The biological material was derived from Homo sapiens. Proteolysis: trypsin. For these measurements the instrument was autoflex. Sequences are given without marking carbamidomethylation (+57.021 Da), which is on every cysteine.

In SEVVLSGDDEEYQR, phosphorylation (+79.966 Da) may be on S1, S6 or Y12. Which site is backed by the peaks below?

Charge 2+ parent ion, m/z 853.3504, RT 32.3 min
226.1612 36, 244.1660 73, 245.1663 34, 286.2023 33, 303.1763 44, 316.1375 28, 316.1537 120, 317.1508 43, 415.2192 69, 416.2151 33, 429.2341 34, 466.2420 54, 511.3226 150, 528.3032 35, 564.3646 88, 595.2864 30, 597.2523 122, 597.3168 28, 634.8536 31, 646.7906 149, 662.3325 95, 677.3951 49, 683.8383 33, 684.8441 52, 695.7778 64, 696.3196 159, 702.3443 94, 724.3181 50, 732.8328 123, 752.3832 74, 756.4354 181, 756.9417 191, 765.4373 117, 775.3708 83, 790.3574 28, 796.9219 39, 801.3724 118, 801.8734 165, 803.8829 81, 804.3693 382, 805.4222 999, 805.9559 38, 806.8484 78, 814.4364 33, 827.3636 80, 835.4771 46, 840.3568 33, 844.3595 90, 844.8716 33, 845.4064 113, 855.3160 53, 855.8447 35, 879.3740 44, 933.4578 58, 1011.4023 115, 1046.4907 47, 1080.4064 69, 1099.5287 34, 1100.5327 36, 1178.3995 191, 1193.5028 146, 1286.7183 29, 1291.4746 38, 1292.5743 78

ion(s): b3 at 316.1537, b4 at 415.2192 and y9 at 1178.3995 | fits: S6 | does not fit: S1. Localization to S6 is in line with y3 at 466.2420, y5 at 724.3181 and y8 at 1011.4023; localization to Y12 is not. SEVVLS(+79.97)GDDEEYQR, with S6 as the site.

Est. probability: 0.99
Fragment matches: 303.1763 (y2) | 466.2420 (y3) | 595.2864 (y4) | 724.3181 (y5) | 1011.4023 (y8) | 1178.3995 (y9) | 1291.4746 (y10) | 695.7778 (y11^2+) | 316.1537 (b3) | 415.2192 (b4) | 528.3032 (b5) | 1080.4064 (y9-H3PO4) | 1193.5028 (y10-H3PO4) | 597.2523 (y10-H3PO4^2+) | 1292.5743 (y11-H3PO4) | 646.7906 (y11-H3PO4^2+) | 696.3196 (y12-H3PO4^2+) | 597.3168 (b6-H3PO4) | 804.3693 (parent-H3PO4^2+) | 844.3595 (parent-H2O^2+)